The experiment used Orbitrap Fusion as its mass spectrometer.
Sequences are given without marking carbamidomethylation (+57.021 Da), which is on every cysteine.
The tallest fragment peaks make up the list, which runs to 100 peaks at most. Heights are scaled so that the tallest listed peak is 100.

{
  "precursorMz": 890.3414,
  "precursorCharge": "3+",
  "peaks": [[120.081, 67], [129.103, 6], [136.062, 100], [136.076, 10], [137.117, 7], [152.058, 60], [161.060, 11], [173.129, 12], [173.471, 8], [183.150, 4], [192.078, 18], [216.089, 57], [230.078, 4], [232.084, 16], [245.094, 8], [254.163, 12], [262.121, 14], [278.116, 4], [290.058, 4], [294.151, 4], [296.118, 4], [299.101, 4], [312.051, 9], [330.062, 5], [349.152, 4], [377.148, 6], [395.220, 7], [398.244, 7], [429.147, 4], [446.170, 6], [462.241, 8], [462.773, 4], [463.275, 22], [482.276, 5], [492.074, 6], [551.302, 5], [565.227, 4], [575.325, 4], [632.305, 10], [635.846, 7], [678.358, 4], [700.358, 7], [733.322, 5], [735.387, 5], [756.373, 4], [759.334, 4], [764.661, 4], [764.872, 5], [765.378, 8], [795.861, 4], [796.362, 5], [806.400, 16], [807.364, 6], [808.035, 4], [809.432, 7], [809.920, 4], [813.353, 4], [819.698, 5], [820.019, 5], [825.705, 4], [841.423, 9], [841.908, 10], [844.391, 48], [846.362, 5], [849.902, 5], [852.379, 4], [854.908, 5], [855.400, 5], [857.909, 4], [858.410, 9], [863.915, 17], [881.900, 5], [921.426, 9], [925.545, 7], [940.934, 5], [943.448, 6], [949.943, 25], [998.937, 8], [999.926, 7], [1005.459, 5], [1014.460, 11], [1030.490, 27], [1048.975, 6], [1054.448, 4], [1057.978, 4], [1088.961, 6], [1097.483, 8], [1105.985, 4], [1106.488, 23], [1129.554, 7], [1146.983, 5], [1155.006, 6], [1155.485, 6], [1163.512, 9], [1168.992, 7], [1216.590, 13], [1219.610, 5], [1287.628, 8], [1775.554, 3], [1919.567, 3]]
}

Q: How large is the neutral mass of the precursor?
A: Computed: 2668.002 Da. Method: (m/z − 1.00728) × 3.

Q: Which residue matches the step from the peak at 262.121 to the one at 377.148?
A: The match is aspartate (D): gap 115.027, residue mass 115.027.

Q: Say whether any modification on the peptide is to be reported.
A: Yes, list phosphorylation on S4, phosphorylation on T9, a heavy SILAC label on R16, a heavy SILAC label on R19 and a heavy SILAC label on K20.

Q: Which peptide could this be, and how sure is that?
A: FNDS(+79.97)EGDDT(+79.97)EETEDYR(+10.01)QFR(+10.01)K(+8.01) (confidence 99%)

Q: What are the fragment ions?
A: y6 at 925.545, y6²⁺ at 463.275, y9²⁺ at 635.846, y10²⁺ at 700.358, y11²⁺ at 764.872, y12²⁺ at 855.400, y15²⁺ at 998.937, y17²⁺ at 1146.983, b2 at 262.121, b3 at 377.148, y1-H2O at 137.117, y11-NH3²⁺ at 756.373, y12-H3PO4²⁺ at 806.400, y12-H2O²⁺ at 846.362, y13-H3PO4²⁺ at 863.915, y14-H3PO4²⁺ at 921.426, y15-H3PO4²⁺ at 949.943, y16-H3PO4²⁺ at 1014.460, y16-H2O²⁺ at 1054.448, y18-H3PO4²⁺ at 1155.485, b2-NH3 at 245.094, b4-H3PO4 at 446.170, a3 at 349.152, Imm-F at 120.081, Imm-Y at 136.076, y11²⁺+i at 765.378